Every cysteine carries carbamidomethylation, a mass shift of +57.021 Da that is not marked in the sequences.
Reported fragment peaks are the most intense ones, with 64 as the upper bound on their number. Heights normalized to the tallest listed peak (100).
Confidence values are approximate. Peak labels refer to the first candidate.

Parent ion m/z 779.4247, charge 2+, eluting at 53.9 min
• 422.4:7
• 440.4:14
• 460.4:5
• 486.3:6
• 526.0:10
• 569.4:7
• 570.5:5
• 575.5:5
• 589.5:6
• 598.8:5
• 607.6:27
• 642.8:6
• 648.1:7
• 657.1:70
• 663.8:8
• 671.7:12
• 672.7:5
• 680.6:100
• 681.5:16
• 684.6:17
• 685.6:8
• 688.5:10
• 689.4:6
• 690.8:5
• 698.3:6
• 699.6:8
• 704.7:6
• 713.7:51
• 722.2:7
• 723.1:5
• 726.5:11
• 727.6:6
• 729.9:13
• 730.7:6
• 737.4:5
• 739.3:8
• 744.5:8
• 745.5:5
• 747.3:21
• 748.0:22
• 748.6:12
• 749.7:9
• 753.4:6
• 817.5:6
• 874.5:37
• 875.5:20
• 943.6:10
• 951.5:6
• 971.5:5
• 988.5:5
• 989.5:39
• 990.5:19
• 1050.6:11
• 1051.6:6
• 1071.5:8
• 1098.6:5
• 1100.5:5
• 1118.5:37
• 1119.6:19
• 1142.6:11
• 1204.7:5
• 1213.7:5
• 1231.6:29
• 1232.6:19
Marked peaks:
ion	m/z
y4	460.4
y5	589.5
y6	688.5
y7	817.5
y8	874.5
y9	989.5
y10	1118.5
y11	1231.6
y12^2+	680.6
y13^2+	729.9
b4	440.4
b5	569.4
b6	684.6
b10	1098.6
b12^2+	657.1
y9-H2O	971.5
y10-H2O	1100.5
y11-H2O	1213.7
b4-H2O	422.4
b9-H2O	951.5
b6 isotope	685.6
y6 isotope	689.4
y8 isotope	875.5
y9 isotope	990.5
y10 isotope	1119.6
y11 isotope	1232.6
Best match: VVKLEN(+0.98)GEVETIAR
Certainty: 99%
Runners-up: -
Theoretical neutral mass: 1556.8410 Da; Backbone bonds with an ion: 11 of 13; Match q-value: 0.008; Protein's organism: Bos taurus

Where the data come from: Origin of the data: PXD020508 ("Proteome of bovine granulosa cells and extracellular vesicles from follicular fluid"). Material from Bos taurus was analysed. Sample details: material: follicular fluid extracellular vesicles; setting: small antral follicles 3-6 mm; extract: SDS-PAGE 10 bands, in-gel trypsin digest. Digestion protease: trypsin. Run on LTQ Orbitrap Velos. Expect fragment mass errors of up to 0.5 m/z.